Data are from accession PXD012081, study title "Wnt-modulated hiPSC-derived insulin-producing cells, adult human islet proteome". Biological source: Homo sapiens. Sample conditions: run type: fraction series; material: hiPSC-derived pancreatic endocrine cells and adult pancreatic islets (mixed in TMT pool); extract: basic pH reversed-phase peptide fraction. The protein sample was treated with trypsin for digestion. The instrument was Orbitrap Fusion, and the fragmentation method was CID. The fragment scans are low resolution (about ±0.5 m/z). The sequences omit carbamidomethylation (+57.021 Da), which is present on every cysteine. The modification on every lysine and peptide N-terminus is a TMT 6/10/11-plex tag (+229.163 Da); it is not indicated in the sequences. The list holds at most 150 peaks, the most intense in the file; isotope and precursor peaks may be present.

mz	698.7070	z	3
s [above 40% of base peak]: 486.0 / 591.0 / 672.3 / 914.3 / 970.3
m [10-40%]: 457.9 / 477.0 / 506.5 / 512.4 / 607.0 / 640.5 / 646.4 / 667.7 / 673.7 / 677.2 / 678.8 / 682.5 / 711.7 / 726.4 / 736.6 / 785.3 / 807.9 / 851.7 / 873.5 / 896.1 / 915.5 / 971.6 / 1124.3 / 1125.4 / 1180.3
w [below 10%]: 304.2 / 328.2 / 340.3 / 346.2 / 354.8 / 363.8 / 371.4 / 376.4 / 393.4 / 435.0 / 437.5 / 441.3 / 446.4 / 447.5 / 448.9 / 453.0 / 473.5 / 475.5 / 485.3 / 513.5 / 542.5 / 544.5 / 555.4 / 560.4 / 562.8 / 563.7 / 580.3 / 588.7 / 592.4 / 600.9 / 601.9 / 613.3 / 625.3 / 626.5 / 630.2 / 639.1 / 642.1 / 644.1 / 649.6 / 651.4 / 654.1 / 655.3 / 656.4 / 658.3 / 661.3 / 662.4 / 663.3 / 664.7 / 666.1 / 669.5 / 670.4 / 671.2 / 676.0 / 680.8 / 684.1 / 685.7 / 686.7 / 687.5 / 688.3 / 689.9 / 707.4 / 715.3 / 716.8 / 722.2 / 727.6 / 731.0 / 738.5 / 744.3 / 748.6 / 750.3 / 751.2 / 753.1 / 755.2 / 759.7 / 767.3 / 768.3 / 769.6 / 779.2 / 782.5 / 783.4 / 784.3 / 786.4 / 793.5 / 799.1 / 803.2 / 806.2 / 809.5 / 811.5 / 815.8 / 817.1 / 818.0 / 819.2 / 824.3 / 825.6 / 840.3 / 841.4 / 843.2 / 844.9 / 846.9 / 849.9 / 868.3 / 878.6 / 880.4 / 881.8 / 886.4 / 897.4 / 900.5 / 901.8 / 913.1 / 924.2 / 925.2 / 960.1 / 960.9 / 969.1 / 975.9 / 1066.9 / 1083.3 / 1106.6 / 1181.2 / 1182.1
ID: ESPEIEPLPFTLAHER
Conf.: confident
Elemental formula: C92[13C]4H149N22[15N]O29
Theoretical neutral mass: 2093.0996 Da
Share of listed intensity explained: 44%
Bond coverage: 8 of 15
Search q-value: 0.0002
Protein match: Dual E2 ubiquitin-conjugating enzyme/E3 ubiquitin-protein ligase BIRC6 (BIRC6, Q9NR09)
Residues: 2312-2327
Organism: Homo sapiens
Observed mass: 2093.099 Da
Stretches of unproven order: E1-E4, P7-L8, L12-H14, E15-R16
Annotation:
486.0 → y8++
914.3 → b6
970.3 → y8
591.0 → y10++
672.3 → b4
1124.3 → b8
785.3 → b5
1125.4 → b8 isotope
726.4 → y6
646.4 → y11-H2O++
711.7 → y12++
873.5 → y7
896.1 → b14++
655.3 → y11++
625.3 → y5
786.4 → b5 isotope
626.5 → y5 isotope